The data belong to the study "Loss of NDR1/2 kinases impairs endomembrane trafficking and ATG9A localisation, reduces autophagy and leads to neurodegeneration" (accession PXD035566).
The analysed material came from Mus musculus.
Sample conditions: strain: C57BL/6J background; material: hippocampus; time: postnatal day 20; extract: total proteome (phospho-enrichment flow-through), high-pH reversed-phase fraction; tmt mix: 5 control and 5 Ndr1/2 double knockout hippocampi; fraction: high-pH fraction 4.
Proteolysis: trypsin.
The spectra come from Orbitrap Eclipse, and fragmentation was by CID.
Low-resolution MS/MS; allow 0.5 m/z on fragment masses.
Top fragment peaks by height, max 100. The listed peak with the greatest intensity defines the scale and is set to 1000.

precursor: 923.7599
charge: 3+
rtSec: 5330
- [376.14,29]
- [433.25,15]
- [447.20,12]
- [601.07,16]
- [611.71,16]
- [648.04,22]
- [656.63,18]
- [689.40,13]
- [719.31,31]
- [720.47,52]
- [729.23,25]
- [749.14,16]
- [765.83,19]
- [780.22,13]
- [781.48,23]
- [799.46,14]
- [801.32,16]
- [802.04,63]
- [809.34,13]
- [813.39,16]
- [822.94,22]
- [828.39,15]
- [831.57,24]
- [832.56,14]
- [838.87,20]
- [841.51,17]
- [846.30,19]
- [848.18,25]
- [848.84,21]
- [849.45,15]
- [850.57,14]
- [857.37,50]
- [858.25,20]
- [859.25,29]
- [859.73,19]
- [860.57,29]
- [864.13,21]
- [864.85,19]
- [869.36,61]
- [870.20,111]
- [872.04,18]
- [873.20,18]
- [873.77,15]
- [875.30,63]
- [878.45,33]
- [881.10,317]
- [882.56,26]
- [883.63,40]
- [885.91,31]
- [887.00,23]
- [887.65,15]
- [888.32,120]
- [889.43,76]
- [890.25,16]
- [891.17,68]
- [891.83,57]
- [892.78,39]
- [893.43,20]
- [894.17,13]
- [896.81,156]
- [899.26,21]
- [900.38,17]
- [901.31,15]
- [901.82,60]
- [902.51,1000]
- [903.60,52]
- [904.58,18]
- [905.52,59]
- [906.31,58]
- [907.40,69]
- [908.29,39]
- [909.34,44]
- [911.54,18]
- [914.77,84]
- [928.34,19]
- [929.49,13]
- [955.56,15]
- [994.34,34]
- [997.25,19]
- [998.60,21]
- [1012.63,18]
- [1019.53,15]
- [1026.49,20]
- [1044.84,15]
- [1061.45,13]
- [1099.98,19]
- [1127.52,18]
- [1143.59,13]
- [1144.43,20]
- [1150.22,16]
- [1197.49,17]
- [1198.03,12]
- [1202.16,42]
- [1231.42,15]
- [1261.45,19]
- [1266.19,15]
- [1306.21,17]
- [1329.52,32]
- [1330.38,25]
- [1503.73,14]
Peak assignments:
y6	857.37
y11	1329.52
y15 2+	902.51
b13 2+	864.13
y8-NH3	1026.49
y6 M+1	858.25
y11 M+1	1330.38
Call: [+229.1629]-M[+15.9949]RDMGEM[+15.9949]VTQGQTDAQYMFLR
ID confidence: low
Alternatives: [+229.1629]-M[+15.9949]RDM[+15.9949]GEMVTQGQTDAQYMFLR - very low; [+229.1629]-MRDM[+15.9949]GEM[+15.9949]VTQGQTDAQYMFLR - very low
The doubt is over which residue is modified.
Source protein: Spectrin beta chain, non-erythrocytic 1 (Sptbn1, Q62261); Protein positions: 1121-1141; Protein's organism: Mus musculus; Precursor neutral mass: 2768.258 Da